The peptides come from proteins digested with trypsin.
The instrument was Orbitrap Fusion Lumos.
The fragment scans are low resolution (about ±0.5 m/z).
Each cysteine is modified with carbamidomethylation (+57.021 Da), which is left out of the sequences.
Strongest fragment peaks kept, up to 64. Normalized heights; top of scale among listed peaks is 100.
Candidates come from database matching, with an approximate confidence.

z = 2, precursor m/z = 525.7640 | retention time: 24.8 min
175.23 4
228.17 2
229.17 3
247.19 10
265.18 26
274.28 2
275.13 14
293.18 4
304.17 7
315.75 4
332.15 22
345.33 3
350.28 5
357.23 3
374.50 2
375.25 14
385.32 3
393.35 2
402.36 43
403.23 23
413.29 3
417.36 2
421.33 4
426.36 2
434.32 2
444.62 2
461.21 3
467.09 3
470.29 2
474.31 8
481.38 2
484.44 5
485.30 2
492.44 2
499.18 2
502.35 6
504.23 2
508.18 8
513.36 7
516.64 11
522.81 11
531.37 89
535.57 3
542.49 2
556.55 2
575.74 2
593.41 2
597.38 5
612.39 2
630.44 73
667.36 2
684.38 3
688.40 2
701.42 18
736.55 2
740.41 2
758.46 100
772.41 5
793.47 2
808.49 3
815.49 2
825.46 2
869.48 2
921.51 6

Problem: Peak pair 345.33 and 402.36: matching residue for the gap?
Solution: Observed difference: 57.03. Matching residue: glycine (G). Residue mass: 57.02.

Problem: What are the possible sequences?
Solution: {"EYGAVEGAVR": "almost certain, 99%"}

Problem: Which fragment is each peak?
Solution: 175.23: y1, 265.18: a2, 274.28: y2, 275.13: b2-18, 293.18: b2, 315.75: y6^2, 332.15: b3-18, 345.33: y3, 350.28: b3, 385.32: y4-17, 393.35: a4, 402.36: y4, 421.33: b4, 502.35: b5-18, 513.36: y5-18, 516.64: parent-18^2, 531.37: y5, 612.39: y6-18, 630.44: y6, 688.40: b7-18, 701.42: y7, 740.41: y8-18, 758.46: y8, 921.51: y9

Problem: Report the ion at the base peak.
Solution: At m/z 758.46: y8, corresponding to the last 8 residues (GAVEGAVR), charge 1+.